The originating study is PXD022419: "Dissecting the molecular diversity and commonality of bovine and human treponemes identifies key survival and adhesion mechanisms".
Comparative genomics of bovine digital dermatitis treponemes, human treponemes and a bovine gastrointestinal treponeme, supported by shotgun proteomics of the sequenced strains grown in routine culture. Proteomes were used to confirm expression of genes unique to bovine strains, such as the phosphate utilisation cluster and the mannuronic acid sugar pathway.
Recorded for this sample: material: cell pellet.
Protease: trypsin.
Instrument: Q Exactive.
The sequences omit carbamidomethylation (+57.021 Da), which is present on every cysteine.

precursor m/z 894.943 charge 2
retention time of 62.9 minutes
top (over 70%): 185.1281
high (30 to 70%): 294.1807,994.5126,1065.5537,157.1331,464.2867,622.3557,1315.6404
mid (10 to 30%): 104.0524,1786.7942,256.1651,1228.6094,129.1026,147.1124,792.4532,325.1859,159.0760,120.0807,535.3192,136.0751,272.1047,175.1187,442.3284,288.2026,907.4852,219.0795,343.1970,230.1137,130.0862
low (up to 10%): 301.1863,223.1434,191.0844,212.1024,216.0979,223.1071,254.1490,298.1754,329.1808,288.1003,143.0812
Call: LAASMSYASDGISAGIFK - high
Chemical formula: C79H125N19O26S
Calculated mass: 1787.8764 Da
Share of listed intensity explained: 84%
Bond coverage: 14 of 17
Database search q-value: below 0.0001
From protein: M18 family aminopeptidase (HMPREF9195_01583, A0AA87NQY1)
Observed mass: 1787.871 Da
Stretches of unproven order: L1-A2, G11-I12, G15-I16
Fragment ions: 185.1281 = b2; 294.1807 = y2; 994.5126 = y10; 1065.5537 = y11; 157.1331 = a2; 464.2867 = y4; 622.3557 = y6; 1315.6404 = y13; 104.0524 = imm M; 256.1651 = b3; 1228.6094 = y12; 129.1026 = y1-H2O; 147.1124 = y1; 792.4532 = y8; 325.1859 = b4-H2O; 159.0760 = internal-AS; 120.0807 = imm F; 535.3192 = y5; 136.0751 = imm Y; 907.4852 = y9; 219.0795 = internal-SM; 343.1970 = b4; 230.1137 = internal-AAS; 130.0862 = y1-NH3; 191.0844 = internal-SM-CO; 212.1024 = internal-AAS-H2O; 216.0979 = internal-SAG; 329.1808 = internal-GISA; 143.0812 = internal-AA